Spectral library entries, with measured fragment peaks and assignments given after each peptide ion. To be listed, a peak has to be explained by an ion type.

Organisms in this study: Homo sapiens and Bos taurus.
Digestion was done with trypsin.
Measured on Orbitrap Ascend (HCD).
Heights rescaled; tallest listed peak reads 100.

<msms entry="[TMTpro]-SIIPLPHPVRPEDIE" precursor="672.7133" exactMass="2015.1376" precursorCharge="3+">
<peaks>
<pt mz="207.123" RelativeIntensity="19" assignment="int(PH-CO)"/>
<pt mz="235.116" RelativeIntensity="35" assignment="int(PH)"/>
<pt mz="305.214" RelativeIntensity="9" assignment="whole tag"/>
<pt mz="392.244" RelativeIntensity="7" assignment="b1"/>
<pt mz="505.331" RelativeIntensity="27" assignment="b2"/>
<pt mz="531.836" RelativeIntensity="19" assignment="b7(2+)"/>
<pt mz="594.803" RelativeIntensity="17" assignment="y10(2+)"/>
<pt mz="618.408" RelativeIntensity="75" assignment="b3"/>
<pt mz="828.539" RelativeIntensity="61" assignment="b5"/>
<pt mz="878.511" RelativeIntensity="9" assignment="b13(2+)"/>
<pt mz="954.483" RelativeIntensity="100" assignment="y8"/>
<pt mz="1091.537" RelativeIntensity="15" assignment="y9"/>
<pt mz="1188.595" RelativeIntensity="51" assignment="y10"/>
<pt mz="1398.753" RelativeIntensity="10" assignment="y12"/>
</peaks>
</msms>
Estimated confidence: near certain, 99%